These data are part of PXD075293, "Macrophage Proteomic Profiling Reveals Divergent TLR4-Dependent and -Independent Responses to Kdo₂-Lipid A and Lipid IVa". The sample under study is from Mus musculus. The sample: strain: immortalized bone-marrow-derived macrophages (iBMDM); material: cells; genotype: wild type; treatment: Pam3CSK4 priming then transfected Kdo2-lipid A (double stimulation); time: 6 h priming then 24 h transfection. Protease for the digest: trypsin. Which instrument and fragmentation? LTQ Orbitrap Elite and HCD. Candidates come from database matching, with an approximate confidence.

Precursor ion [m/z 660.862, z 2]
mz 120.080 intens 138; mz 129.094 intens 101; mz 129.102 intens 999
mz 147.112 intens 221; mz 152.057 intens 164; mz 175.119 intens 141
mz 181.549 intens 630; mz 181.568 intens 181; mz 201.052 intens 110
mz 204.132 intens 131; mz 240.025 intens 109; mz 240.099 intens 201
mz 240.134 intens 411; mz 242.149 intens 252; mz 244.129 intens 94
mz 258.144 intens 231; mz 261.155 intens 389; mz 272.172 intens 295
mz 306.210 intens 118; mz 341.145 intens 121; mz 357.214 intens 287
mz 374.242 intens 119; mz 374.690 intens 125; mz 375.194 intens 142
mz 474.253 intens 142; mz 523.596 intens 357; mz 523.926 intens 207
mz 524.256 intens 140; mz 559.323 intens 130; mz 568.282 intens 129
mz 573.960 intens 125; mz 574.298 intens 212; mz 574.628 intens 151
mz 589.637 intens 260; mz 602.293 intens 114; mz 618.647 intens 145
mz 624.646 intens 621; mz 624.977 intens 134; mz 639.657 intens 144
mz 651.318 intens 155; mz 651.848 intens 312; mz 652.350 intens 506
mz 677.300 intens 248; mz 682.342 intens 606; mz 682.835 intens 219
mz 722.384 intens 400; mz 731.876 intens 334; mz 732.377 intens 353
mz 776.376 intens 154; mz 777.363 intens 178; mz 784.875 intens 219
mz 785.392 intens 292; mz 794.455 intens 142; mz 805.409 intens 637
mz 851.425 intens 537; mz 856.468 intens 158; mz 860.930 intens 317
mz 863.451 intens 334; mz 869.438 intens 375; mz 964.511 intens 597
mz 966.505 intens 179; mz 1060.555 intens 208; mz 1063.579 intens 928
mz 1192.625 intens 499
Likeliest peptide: KEVLEYNALGGK, 99%
Calculated mass: 1319.7085 Da; Intensity explained: 42%; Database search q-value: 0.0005; Protein: Farnesyl pyrophosphate synthase (Fdps, Q920E5); Species: Mus musculus; Measured neutral mass: 1319.709 Da
Explained peaks: {"y1-H2O": 129.102, "y1": 147.112, "y2": 204.132, "b2-H2O": 240.134, "int ALG": 242.149, "y3-NH3": 244.129, "b2": 258.144, "y3": 261.155, "b3": 357.214, "y4": 374.242, "b8^2": 474.253, "y6": 559.323, "precursor-H2O^2": 651.848, "precursor-NH3^2": 652.350, "y7": 722.384, "y8": 851.425, "y9": 964.511, "b9": 1060.555, "y10": 1063.579, "y11": 1192.625}